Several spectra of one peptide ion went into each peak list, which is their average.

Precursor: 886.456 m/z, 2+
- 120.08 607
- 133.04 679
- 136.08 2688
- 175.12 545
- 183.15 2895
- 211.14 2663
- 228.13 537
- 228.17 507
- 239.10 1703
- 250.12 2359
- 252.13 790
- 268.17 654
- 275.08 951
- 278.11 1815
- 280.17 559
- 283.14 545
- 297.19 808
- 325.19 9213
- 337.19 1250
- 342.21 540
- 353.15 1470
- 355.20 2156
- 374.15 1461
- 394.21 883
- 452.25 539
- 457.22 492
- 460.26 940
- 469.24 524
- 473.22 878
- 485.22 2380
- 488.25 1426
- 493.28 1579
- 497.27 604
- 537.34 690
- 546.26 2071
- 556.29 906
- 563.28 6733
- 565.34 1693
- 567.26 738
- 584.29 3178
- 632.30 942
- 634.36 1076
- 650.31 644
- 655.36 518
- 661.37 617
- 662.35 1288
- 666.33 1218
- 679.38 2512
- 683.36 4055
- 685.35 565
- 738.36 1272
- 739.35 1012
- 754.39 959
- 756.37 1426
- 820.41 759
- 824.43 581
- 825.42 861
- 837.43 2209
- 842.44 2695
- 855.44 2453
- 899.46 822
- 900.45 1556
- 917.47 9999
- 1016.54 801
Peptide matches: {"ATPLNC(cam)VVPLGSPLNYG": "confident, 99%"}
Mods: carbamidomethylation on C6; Intensity explained: 65%; Cleavages seen: 7 of 16; Protein: Keratin-associated protein 7-1 (KRTAP7-1, Q8IUC3); Protein positions: 27-43; Taxon: Homo sapiens; Residues whose order the peaks leave open: A1-N5, C6-V7, P9-G11, P13-L14, Y16-G17
Matched peaks:
- 120.08 607 = ?
- 133.04 679 = imm. C(cam)
- 136.08 2688 = imm. Y
- 175.12 545 = ?
- 183.15 2895 = ?
- 211.14 2663 = ?
- 228.13 537 = ?
- 228.17 507 = ?
- 239.10 1703 = y_2
- 250.12 2359 = ?
- 252.13 790 = b_3-H2O
- 268.17 654 = int(PLG)
- 275.08 951 = ?
- 278.11 1815 = ?
- 280.17 559 = ?
- 283.14 545 = ?
- 297.19 808 = ?
- 325.19 9213 = int(PLN)
- 337.19 1250 = ?
- 342.21 540 = ?
- 353.15 1470 = y_3
- 355.20 2156 = int(PLGS)
- 374.15 1461 = int(NC(cam)V)
- 394.21 883 = ?
- 452.25 539 = int(PLGSP)
- 457.22 492 = ?
- 460.26 940 = ?
- 469.24 524 = ?
- 473.22 878 = int(NC(cam)VV)
- 485.22 2380 = int(PLNC(cam))
- 488.25 1426 = int(PLNY)
- 493.28 1579 = ?
- 497.27 604 = b_5
- 537.34 690 = ?
- 546.26 2071 = y_5-NH3
- 556.29 906 = ?
- 563.28 6733 = y_5
- 565.34 1693 = int(PLGSPL)
- 567.26 738 = ?
- 584.29 3178 = int(PLNC(cam)V)
- 632.30 942 = y_6-H2O
- 634.36 1076 = ?
- 650.31 644 = y_6
- 655.36 518 = ?
- 661.37 617 = ?
- 662.35 1288 = ?
- 666.33 1218 = ?
- 679.38 2512 = ?
- 683.36 4055 = int(PLNC(cam)VV)
- 685.35 565 = ?
- 738.36 1272 = b_7-H2O
- 739.35 1012 = b_7-NH3
- 754.39 959 = ?
- 756.37 1426 = b_7
- 820.41 759 = ?
- 824.43 581 = ?
- 825.42 861 = ?
- 837.43 2209 = b_8-H2O
- 842.44 2695 = ?
- 855.44 2453 = b_8
- 899.46 822 = y_9-H2O
- 900.45 1556 = y_9-NH3
- 917.47 9999 = y_9
- 1016.54 801 = y_10

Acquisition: The sample was sourced from Homo sapiens. Fragmentation was done with HCD.